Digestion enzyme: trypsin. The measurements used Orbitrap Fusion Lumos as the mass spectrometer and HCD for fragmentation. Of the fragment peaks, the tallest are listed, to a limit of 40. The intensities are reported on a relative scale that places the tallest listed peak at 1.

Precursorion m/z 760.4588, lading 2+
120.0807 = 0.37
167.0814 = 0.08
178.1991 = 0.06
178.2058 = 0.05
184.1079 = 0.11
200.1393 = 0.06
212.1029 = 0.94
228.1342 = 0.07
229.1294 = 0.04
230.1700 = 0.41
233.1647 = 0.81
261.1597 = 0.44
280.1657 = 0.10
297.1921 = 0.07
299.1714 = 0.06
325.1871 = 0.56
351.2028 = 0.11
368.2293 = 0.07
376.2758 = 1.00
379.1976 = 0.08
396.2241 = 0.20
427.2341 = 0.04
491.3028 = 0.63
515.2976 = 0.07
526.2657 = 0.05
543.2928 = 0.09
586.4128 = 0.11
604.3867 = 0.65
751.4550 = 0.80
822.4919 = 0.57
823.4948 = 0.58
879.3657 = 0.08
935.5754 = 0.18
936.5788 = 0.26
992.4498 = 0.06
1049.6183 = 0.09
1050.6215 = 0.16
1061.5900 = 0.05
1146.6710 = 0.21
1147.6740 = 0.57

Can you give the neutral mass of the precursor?
The neutral mass is 1518.903 Da, from (m/z − 1.00728) × 2.

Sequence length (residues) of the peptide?
11 residues in total.

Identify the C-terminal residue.
K = lysine.

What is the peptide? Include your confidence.
FLIPNLAFIDK[TMT6plex]
P(correct): 0.99

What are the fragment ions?
y1+ 376.28
y2+ 491.30
y3+ 604.39
y4+ 751.46
y5+ 822.49
y6+ 935.58
y7+ 1049.62
y8+ 1146.67
b2+ 261.16
a2+ 233.16
int PN-CO 184.11
int NL-CO 200.14
int PN 212.10
int NL 228.13
int NLA 299.17
int IPN 325.19
int PNLA 396.22
int PNLAF 543.29
immonium F 120.08
intact tag 230.17
y5+ iso1 823.49